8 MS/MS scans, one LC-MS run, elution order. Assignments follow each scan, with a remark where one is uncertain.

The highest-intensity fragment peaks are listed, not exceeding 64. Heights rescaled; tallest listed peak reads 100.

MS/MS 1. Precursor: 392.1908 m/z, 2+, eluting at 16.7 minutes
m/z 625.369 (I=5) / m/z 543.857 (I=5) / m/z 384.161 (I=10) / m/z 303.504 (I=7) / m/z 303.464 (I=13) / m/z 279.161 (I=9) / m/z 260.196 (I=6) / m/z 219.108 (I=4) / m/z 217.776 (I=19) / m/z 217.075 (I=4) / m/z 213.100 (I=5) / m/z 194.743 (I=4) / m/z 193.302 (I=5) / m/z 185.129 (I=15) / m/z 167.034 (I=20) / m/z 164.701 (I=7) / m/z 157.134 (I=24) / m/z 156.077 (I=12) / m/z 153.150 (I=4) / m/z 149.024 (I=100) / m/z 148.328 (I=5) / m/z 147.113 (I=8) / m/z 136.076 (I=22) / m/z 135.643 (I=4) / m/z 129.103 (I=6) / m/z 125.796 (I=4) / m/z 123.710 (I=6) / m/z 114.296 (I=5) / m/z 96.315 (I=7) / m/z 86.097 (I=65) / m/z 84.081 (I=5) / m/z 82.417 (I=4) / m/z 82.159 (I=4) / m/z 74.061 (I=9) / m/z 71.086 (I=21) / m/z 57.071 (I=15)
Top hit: LATNGNGH
How sure: 0.70
Not ruled out: something else (0.30)
Peak annotations: 156.077 -> y1, 213.100 -> y2, 384.161 -> y4, 185.129 -> b2, 157.134 -> a2, 74.061 -> imm T, 86.097 -> imm L/I

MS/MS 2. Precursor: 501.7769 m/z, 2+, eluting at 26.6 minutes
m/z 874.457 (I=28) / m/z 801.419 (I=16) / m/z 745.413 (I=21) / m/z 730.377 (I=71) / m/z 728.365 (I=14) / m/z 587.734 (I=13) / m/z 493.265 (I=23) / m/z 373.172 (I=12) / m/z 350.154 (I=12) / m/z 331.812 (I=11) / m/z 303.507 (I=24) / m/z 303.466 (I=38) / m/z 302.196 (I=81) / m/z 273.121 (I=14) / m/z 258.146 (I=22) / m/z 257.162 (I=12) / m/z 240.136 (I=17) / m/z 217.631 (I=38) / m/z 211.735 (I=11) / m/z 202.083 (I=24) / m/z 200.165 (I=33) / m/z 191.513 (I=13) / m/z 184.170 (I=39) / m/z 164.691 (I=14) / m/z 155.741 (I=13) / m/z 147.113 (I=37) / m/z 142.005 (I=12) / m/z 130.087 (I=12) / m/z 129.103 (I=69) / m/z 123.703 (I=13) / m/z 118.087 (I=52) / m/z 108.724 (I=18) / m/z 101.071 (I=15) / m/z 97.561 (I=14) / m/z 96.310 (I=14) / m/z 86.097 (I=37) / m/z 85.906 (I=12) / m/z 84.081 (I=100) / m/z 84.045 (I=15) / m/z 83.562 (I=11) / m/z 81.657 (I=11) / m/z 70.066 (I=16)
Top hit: KEDLELQK
How sure: 0.70
Not ruled out: something else (0.30)
Peak annotations: 147.113 -> y1, 745.413 -> y6, 874.457 -> y7, 258.146 -> b2, 373.172 -> b3, 129.103 -> y1-H2O, 130.087 -> y1-NH3, 257.162 -> y2-H2O, 240.136 -> b2-H2O, 493.265 -> p-NH3^2, 84.045 -> imm E-H2O, 84.081 -> imm K-NH3, 86.097 -> imm L/I, 101.071 -> imm Q

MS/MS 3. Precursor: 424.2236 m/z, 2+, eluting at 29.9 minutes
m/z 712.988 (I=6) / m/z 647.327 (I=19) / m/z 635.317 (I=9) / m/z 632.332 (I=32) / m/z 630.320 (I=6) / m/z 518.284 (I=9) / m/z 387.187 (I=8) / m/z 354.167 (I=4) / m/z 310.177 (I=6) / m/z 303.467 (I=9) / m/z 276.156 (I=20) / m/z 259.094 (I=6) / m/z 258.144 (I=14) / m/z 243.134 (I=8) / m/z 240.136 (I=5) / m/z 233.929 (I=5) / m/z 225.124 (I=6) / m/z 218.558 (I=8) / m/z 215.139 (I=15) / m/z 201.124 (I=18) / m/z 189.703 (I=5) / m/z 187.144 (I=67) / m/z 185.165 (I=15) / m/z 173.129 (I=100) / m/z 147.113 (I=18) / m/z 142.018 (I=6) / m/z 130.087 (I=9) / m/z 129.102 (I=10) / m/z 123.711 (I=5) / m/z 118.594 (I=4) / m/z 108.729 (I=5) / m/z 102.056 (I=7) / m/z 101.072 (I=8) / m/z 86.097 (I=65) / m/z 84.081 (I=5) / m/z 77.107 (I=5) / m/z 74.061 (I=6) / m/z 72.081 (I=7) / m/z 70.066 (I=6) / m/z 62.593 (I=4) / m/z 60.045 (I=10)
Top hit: SLEIEEK
How sure: 0.75
Not ruled out: something else (0.25)
Peak annotations: 147.113 -> y1, 276.156 -> y2, 518.284 -> y4, 647.327 -> y5, 201.124 -> b2, 129.102 -> y1-H2O, 130.087 -> y1-NH3, 258.144 -> y2-H2O, 387.187 -> y3-H2O, 60.045 -> a1, 173.129 -> a2, 215.139 -> internal LE-CO, 225.124 -> internal LE-H2O, 243.134 -> internal LE, 259.094 -> internal EE, 84.081 -> imm K-NH3, 86.097 -> imm L/I, 102.056 -> imm E

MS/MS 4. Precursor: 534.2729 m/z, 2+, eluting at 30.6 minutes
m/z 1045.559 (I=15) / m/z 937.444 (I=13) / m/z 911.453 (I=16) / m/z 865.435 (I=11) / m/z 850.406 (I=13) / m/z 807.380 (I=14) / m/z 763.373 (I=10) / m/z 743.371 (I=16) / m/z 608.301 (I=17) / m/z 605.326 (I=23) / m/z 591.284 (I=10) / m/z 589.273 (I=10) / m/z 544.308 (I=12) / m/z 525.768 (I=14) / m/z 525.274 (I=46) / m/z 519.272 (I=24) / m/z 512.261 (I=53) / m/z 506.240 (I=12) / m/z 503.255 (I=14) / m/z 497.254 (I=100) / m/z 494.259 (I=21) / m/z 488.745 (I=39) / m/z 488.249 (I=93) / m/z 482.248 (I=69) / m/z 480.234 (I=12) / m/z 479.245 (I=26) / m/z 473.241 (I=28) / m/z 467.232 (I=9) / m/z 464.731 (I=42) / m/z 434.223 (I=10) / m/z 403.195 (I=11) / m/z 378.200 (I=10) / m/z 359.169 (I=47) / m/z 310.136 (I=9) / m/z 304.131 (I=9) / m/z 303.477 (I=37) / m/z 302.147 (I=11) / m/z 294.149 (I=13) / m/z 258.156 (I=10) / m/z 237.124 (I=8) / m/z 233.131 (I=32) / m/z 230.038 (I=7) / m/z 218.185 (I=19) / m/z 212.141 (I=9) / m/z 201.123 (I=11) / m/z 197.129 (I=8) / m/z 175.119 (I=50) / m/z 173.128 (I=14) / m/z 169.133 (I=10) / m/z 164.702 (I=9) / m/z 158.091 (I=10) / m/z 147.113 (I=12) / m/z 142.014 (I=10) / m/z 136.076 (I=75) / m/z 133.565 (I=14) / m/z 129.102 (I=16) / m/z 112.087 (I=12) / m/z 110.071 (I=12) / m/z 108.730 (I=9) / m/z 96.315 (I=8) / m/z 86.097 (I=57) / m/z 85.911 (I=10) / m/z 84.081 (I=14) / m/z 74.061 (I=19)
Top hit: unidentified

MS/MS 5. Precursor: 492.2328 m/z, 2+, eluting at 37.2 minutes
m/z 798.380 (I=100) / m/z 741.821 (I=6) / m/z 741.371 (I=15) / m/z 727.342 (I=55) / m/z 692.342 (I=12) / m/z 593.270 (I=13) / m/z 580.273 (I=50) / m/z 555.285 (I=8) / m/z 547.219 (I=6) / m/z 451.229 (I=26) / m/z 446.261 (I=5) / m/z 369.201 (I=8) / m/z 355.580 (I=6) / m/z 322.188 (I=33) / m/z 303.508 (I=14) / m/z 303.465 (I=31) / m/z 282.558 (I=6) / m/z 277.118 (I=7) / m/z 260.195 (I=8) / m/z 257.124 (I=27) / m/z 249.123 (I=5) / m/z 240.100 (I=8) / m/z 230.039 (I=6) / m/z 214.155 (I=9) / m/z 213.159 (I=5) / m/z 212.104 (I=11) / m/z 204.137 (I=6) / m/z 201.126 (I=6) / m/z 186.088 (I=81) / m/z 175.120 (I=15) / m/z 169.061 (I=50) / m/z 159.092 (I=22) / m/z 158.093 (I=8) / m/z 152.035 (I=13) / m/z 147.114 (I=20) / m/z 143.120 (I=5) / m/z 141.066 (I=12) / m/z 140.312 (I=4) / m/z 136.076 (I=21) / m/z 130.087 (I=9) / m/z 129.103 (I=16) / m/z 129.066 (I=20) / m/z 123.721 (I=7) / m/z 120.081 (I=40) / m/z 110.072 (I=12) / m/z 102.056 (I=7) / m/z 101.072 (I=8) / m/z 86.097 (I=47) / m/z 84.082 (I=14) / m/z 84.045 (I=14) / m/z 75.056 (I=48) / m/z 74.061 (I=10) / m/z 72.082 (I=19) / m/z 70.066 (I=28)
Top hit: no peptide assigned

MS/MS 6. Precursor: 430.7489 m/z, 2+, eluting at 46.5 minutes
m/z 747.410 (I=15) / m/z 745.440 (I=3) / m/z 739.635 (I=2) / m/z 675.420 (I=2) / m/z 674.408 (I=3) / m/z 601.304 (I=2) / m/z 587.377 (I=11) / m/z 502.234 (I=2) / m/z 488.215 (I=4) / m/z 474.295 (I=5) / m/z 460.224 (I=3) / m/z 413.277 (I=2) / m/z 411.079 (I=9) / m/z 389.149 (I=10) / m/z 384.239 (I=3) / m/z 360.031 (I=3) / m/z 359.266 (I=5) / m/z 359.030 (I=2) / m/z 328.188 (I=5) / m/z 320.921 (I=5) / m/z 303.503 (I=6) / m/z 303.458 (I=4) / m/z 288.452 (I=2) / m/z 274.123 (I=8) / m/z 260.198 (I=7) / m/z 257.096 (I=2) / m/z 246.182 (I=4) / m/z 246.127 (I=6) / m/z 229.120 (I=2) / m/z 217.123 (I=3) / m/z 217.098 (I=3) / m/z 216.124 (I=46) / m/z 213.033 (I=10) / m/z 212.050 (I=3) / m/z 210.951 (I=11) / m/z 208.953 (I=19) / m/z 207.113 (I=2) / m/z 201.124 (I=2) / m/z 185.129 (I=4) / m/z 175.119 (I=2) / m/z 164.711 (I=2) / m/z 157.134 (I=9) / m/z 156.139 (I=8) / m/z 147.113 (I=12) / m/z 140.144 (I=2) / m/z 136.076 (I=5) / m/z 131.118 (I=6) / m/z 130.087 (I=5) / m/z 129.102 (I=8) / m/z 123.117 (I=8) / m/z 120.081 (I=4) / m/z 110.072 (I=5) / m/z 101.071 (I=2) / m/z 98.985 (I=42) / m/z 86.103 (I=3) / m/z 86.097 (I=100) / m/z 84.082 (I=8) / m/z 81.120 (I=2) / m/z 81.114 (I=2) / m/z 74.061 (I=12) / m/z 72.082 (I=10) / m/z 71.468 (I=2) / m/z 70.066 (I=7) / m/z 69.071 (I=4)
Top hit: C[+58.0055]INIVLK
How sure: 0.40
Not ruled out: something else (0.60)
Peak annotations: 147.113 -> y1, 260.198 -> y2, 359.266 -> y3, 389.149 -> b3, 502.234 -> b4, 601.304 -> b5, 129.102 -> y1-H2O, 130.087 -> y1-NH3, 257.096 -> b2-H2O, 72.082 -> imm V, 84.082 -> imm K-NH3, 86.097 -> imm L/I

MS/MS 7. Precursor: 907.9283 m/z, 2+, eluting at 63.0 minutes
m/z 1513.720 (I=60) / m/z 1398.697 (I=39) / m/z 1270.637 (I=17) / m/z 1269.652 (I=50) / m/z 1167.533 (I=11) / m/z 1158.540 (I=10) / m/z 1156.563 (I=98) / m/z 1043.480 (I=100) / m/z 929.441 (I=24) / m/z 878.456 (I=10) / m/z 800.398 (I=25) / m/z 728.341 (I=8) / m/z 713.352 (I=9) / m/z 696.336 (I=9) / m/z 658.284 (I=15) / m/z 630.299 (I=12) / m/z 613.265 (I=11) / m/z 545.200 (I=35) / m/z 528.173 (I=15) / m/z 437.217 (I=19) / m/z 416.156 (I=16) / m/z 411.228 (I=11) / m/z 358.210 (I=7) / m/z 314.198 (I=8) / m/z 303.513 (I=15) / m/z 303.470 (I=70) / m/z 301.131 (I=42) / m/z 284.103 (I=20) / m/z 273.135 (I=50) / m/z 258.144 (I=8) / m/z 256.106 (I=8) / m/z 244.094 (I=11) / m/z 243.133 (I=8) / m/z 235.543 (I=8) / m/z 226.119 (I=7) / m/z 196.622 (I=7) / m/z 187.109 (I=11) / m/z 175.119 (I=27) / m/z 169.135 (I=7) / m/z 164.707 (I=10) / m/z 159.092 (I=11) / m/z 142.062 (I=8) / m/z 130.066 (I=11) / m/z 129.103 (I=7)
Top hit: none found

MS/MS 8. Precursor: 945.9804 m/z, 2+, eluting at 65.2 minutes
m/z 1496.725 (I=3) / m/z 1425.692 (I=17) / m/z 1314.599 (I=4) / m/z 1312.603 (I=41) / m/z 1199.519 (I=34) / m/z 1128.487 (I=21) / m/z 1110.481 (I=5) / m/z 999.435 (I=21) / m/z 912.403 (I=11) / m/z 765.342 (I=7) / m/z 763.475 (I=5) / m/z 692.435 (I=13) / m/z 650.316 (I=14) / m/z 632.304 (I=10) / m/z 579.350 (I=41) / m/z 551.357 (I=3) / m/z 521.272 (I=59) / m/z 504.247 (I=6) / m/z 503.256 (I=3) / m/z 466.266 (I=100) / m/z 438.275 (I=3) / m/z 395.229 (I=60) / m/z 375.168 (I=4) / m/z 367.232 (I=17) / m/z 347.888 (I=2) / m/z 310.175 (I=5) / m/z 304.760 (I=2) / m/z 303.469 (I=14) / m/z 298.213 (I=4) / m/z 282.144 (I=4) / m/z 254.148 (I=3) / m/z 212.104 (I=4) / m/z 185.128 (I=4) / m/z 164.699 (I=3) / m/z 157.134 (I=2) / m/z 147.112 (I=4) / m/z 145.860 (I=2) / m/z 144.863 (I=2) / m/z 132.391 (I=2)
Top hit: no reliable match

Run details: Sampled organism(s): Drosophila melanogaster. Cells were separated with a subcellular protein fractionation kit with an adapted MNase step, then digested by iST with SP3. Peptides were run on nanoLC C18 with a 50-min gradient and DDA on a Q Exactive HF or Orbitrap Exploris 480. Conditions of this sample: material: cultured cells; medium: Schneider's Drosophila medium; time: 48 h. Protease used: trypsin. Instrument: Q Exactive HF (fragmentation by HCD).